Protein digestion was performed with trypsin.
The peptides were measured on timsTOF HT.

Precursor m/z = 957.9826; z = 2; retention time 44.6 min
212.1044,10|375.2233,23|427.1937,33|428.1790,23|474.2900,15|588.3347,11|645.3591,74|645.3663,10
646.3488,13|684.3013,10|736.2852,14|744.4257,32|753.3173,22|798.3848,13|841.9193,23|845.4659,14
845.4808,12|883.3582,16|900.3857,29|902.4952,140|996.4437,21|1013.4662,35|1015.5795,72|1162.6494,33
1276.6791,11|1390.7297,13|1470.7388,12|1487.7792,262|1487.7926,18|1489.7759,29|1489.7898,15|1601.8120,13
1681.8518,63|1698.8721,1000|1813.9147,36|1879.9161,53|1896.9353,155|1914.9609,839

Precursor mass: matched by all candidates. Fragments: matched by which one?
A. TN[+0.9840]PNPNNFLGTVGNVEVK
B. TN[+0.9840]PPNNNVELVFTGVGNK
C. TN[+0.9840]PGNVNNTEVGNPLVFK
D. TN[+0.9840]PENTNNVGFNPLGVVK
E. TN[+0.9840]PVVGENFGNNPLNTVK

Candidate A: TN[+0.9840]PNPNNFLGTVGNVEVK. b and y ions matched: 19 for A, 7 for B, 3 for C, 3 for D and 3 for E.

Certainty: fairly confident
Labelled peaks: 212.1044 [int(PN)], 375.2233 [y3], 428.1790 [b4], 474.2900 [y4], 588.3347 [y5], 645.3591 [y6], 736.2852 [b7-NH3], 744.4257 [y7], 753.3173 [b7], 845.4659 [y8], 883.3582 [b8-NH3], 900.3857 [b8], 902.4952 [y9], 996.4437 [b9-NH3], 1013.4662 [b9], 1015.5795 [y10], 1162.6494 [y11], 1276.6791 [y12], 1390.7297 [y13], 1470.7388 [y14-NH3], 1487.7792 [y14], 1601.8120 [y15], 1681.8518 [y16-NH3], 1698.8721 [y16], 1813.9147 [y17], 1914.9609 [p]